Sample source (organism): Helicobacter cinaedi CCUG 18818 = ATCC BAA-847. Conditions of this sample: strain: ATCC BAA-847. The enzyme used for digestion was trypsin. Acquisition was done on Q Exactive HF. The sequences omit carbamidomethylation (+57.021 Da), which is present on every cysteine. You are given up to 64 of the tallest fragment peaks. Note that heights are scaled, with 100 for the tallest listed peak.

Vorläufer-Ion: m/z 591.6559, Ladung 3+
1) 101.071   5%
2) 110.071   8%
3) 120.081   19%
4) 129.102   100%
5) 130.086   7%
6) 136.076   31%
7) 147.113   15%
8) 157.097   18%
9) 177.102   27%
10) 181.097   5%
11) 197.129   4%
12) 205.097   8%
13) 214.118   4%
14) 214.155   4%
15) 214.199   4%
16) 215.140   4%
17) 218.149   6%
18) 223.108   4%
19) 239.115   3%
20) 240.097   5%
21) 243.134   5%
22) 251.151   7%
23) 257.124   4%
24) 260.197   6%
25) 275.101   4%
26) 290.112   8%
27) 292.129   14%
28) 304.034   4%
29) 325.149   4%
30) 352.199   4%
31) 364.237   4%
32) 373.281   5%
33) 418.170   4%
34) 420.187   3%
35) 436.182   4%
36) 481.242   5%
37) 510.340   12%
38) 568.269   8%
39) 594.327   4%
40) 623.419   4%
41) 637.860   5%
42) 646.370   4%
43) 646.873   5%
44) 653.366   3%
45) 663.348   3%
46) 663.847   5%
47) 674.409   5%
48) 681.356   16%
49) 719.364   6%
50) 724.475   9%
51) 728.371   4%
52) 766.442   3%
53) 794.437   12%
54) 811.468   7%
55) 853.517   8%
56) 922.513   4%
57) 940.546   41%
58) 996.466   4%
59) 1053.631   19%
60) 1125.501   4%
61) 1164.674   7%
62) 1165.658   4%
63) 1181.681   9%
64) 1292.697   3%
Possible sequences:
1. GVGSYQQISETLHLIK [99%]
Formula: C79H129N21O25 | Matched intensity: 62% | Backbone bonds with an ion: 12 of 15 | From protein: Lipoprotein (HCBAA847_0715, A0AAI8MLV0) | Organism: Helicobacter cinaedi
Peak identities:
* 101.071 = immonium Q
* 110.071 = immonium H
* 129.102 = a2
* 130.086 = y1-NH3
* 136.076 = immonium Y
* 147.113 = y1
* 157.097 = b2
* 197.129 = int. TL-H2O
* 214.118 = b3
* 215.140 = int. TL
* 251.151 = int. LH
* 257.124 = int. QQ
* 260.197 = y2
* 292.129 = int. YQ
* 352.199 = int. TLH
* 364.237 = int. LHL
* 373.281 = y3
* 420.187 = int. YQQ
* 436.182 = int. GSYQ
* 481.242 = int. ETLH
* 510.340 = y4
* 623.419 = y5
* 646.370 = y11-H2O²⁺
* 646.873 = y11-H2O²⁺+i
* 724.475 = y6
* 853.517 = y7
* 940.546 = y8
* 1053.631 = y9
* 1181.681 = y10